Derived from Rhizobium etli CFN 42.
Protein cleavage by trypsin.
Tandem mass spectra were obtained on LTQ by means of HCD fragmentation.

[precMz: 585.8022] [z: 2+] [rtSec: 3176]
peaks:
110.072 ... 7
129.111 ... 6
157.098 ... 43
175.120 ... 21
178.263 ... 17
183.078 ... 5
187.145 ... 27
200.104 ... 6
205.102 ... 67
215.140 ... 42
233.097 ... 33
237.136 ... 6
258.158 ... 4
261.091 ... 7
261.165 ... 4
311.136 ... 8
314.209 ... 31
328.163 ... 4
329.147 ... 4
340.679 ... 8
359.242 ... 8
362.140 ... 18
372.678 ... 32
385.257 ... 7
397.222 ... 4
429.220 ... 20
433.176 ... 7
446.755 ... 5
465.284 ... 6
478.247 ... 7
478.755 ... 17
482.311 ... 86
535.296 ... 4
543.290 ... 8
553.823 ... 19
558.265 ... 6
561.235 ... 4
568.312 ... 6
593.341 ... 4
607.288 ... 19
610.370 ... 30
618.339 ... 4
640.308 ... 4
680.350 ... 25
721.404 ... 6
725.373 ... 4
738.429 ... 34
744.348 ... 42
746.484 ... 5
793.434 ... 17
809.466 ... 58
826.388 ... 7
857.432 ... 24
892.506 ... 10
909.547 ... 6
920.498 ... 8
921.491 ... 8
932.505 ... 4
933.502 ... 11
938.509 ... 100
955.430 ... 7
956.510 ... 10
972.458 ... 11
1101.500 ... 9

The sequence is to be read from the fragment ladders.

A neutral mass of 1169.590 Da follows from the precursor at m/z 585.8022 with charge 2+.

y ladder, read from the C-terminal end, beginning with water plus a proton (19.018):
y1 175.120: +156.102 = R
y3 385.257: +210.137 = a gap (could be L/I + P, in either order)
y4 482.311: +97.054 = P
y5 610.370: +128.059 = Q
y6 738.429: +128.059 = Q
y7 809.466: +71.037 = A
y8 938.509: +129.043 = E
Spacing between the final y ion and MH+: 232.09 = a gap (could be M + T, in either order)

From the N-terminus, the b series, with one proton (1.007) as its origin:
b2 233.097: +232.090 = a gap (could be M + T, in either order)
b3 362.140: +129.043 = E
b4 433.176: +71.036 = A
b5 561.235: +128.059 = Q

Reading, N- to C-terminus: {232.090}EAQQP{210.137}R (unresolved stretches are given as masses).

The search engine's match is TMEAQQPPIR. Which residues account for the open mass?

The gap of 232.090 is TM, calculated 232.088.
The gap of 210.137 is PI, calculated 210.137.
Whole peptide: calculated 1169.586 Da, measured 1169.590.

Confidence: confident
Marked peaks:
m/z 938.509: y8
m/z 482.311: y4
m/z 205.102: a2
m/z 809.466: y7
m/z 738.429: y6
m/z 233.097: b2
m/z 610.370: y5
m/z 175.120: y1
m/z 362.140: b3
m/z 921.491: y8-NH3
m/z 311.136: internal EAQ-H2O
m/z 920.498: y8-H2O
m/z 433.176: b4
m/z 261.091: internal ME
m/z 385.257: y3
m/z 200.104: internal AQ
m/z 721.404: y6-NH3
m/z 465.284: y4-NH3
m/z 593.341: y5-NH3
m/z 561.235: b5
m/z 328.163: internal AQQ
m/z 329.147: internal EAQ
Another precursor seems to contribute: TLVIHEVM(+15.99)GR/2 at m/z 585.82, with b2 215.140, b3 314.209, y4 478.247, y5 607.288, y6 744.348, y7 857.432